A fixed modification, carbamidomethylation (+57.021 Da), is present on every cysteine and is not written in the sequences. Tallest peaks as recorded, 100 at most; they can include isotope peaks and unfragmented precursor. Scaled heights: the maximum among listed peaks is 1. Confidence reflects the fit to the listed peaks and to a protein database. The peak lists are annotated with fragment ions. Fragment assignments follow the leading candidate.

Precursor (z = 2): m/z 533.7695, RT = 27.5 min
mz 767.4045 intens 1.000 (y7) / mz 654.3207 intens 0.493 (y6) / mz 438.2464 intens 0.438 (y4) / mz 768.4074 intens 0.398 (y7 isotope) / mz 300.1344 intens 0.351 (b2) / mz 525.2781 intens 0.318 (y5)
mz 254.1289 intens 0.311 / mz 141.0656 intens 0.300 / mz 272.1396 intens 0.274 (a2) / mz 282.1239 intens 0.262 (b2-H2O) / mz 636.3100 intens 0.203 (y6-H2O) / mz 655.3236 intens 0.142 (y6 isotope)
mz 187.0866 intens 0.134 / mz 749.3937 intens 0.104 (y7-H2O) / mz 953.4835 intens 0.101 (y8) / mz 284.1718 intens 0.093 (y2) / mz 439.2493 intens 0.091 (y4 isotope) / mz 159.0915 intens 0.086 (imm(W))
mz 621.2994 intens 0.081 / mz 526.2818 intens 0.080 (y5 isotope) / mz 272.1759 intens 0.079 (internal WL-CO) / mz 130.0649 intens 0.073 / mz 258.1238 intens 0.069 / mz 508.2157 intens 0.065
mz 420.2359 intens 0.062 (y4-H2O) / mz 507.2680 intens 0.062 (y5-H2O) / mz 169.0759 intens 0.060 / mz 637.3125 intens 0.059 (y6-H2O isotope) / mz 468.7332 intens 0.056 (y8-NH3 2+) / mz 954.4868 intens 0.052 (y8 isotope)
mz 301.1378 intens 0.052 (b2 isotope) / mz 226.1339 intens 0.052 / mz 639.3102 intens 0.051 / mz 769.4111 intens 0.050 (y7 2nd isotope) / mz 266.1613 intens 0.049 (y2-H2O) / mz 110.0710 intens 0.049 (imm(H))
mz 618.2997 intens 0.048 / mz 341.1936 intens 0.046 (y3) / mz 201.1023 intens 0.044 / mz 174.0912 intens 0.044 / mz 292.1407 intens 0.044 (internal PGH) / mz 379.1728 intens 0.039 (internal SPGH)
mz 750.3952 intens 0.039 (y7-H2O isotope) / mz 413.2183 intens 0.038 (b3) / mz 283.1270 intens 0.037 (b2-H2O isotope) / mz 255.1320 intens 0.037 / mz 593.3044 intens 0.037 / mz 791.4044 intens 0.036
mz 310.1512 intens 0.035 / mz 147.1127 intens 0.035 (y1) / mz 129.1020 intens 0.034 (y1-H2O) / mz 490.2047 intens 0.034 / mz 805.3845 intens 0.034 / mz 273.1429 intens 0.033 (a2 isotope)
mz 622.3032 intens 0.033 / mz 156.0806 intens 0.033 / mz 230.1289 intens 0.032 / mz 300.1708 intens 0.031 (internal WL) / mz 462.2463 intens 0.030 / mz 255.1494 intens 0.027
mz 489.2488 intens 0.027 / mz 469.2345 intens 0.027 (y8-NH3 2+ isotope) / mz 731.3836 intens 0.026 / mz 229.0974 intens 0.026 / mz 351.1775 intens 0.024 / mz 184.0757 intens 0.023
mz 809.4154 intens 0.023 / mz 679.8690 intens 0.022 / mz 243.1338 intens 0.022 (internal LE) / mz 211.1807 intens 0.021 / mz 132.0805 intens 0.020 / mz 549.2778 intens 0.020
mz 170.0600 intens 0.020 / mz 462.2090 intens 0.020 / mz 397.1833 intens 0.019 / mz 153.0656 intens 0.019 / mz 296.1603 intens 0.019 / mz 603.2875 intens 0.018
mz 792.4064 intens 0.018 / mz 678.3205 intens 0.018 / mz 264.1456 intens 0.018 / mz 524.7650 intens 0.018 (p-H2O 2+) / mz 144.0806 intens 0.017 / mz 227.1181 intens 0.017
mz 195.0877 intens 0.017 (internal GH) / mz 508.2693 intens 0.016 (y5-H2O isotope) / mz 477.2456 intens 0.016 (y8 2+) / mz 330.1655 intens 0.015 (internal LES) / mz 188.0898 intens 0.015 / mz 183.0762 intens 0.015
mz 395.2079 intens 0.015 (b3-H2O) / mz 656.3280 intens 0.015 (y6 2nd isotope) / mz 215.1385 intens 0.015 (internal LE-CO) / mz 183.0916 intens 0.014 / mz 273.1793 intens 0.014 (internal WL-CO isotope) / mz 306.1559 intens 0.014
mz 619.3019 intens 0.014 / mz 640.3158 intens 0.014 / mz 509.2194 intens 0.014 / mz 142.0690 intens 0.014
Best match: (+42.01)-AWLESPGHK, probable
PTMs: acetylation on the N-terminus
Formula: C49H71N13O14
Calculated monoisotopic mass: 1065.5243 Da
Precursor error: +0.1 ppm
Bonds covered: 8 of 8
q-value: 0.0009
From protein: Allergen V5/Tpx-1 family protein (Fjoh_4541, A5FB75)
Residues: 111-119

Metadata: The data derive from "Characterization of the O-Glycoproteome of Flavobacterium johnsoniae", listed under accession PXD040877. Sample organism: Flavobacterium johnsoniae UW101. Recorded for this sample: strain: UW101; extract: SDS-PAGE gel bands, trypsin digest. The sample was digested using trypsin. Instrument: Orbitrap Fusion Lumos.